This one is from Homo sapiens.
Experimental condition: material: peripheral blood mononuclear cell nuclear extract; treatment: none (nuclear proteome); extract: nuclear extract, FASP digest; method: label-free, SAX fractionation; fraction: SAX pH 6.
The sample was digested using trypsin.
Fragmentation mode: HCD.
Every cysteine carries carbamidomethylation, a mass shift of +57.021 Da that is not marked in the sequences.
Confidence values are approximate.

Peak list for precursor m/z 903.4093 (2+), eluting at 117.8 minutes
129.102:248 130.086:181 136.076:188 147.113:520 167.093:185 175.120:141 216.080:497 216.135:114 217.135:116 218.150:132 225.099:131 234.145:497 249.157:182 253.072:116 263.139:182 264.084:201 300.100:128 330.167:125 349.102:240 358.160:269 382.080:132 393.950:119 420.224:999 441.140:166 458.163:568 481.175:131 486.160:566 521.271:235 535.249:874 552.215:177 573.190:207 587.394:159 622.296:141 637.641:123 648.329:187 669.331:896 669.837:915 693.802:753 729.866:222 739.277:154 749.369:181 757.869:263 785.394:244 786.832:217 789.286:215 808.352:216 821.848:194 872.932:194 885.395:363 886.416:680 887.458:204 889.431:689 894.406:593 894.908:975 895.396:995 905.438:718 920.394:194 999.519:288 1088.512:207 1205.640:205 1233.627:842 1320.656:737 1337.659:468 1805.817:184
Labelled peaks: 147.113 y1 +K | 234.145 y2 +S | 420.224 y3 +W | 535.249 y4 +D | 648.329 y5 +L | 785.394 y6 +H | 999.519 y8 +IT | 1233.627 y10 +SF | 1320.656 y11 +S | 757.869 y13++ +GH | 349.102 b3 +CMG | 486.160 b4 +H | 573.190 b5 +S | 693.802 b12++ | 786.832 b13++ +W | 129.102 y1-H2O | 130.086 y1-NH3 | 216.135 y2-H2O | 749.369 y13-NH3++ | 789.286 b7-H2O | 264.084 a2 | 458.163 a4 | 894.406 precursor-H2O++ | 1805.817 precursor | 225.099 internal HS | 894.908 precursor-H2O++ iso1
Likeliest peptide: CMGHSSFITHLDWSK
Reliability: very strong, 99%
Mods: only the fixed ones
Matched intensity: 50%
Bond coverage: 11 of 14
Protein's organism: Homo sapiens
Measured neutral mass: 1804.804 Da
Residues the ladder does not order: C1-M2, S6-F7, I8-T9